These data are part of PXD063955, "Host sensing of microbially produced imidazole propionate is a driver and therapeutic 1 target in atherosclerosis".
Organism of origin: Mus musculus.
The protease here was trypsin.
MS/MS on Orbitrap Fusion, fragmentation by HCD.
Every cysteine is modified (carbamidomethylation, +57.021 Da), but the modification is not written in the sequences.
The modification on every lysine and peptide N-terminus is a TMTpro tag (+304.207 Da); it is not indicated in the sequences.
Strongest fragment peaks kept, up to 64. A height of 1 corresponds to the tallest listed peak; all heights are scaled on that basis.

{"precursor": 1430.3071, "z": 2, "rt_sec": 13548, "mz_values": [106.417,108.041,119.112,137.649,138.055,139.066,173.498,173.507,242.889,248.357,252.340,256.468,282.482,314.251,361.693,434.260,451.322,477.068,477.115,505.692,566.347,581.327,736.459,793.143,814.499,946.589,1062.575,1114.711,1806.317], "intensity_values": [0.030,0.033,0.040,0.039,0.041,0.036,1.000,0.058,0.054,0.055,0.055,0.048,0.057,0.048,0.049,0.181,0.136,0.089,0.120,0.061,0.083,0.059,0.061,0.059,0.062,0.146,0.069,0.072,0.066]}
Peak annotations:
434.260,b1
451.322,y1
566.347,y2
581.327,b2
736.459,y4
946.589,y6
1062.575,b13(2+)
Top hit: EFPGFLENQKDPLAVDK
ID confidence: high, 90%
Mods: only the fixed ones
Chemical formula: C113[13C]21H210N24[15N]6O37
Calculated monoisotopic mass: 2858.6000 Da
Backbone bonds with an ion: 6 of 16
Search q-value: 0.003
Organism: Mus musculus
Neutral mass: 2858.600 Da
Order not shown by the fragments: P3-D11, P12-L13, A14-V15